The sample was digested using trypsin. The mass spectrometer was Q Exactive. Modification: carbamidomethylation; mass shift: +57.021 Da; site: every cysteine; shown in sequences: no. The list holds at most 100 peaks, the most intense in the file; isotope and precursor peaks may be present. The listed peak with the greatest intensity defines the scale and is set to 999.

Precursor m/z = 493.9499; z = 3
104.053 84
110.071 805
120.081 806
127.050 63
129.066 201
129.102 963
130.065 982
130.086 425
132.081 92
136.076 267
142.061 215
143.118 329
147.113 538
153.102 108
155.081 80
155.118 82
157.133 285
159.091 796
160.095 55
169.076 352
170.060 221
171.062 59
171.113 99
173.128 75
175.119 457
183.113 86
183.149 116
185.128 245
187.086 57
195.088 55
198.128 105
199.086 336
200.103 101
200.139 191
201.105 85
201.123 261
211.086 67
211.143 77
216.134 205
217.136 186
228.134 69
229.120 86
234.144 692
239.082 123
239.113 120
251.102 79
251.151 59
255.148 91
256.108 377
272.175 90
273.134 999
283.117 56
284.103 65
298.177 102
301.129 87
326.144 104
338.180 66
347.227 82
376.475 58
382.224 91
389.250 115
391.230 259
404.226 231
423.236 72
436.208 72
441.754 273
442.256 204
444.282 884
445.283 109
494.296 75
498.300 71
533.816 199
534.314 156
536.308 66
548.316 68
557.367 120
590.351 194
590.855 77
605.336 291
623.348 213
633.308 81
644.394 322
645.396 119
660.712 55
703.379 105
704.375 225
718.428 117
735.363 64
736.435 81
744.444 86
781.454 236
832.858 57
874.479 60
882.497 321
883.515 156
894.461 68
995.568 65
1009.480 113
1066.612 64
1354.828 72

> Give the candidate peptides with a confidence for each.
{"NWLAITHSLPISK": 0.99}

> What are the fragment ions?
147.113	y1+
234.144	y2+
347.227	y3+
444.282	y4+
557.367	y5+
644.394	y6+
781.454	y7+
391.230	y7++
882.497	y8+
441.754	y8++
995.568	y9+
498.300	y9++
1066.612	y10+
533.816	y10++
590.351	y11++
301.129	b2+
129.102	y1-H2O+
130.086	y1-NH3+
216.134	y2-H2O+
382.224	y7-H2O++
283.117	b2-H2O+
284.103	b2-NH3+
273.134	a2+
298.177	internal-SLP
326.144	internal-THS
338.180	internal-HSL
423.236	internal-AITH
110.071	imm. H
159.091	imm. W
160.095	imm. W 13C
442.256	y8++ 13C
445.283	y4+ 13C
534.314	y10++ 13C
590.855	y11++ 13C
645.396	y6+ 13C

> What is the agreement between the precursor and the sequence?
The expected m/z is 493.9488, making the error +2.2 ppm.

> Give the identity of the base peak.
The ion a2+ accounts for m/z 273.134: the first 2 residues (NW), charge 1+, minus CO.

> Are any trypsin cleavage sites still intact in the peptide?
Missed cleavages: none.

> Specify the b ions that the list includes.
b2.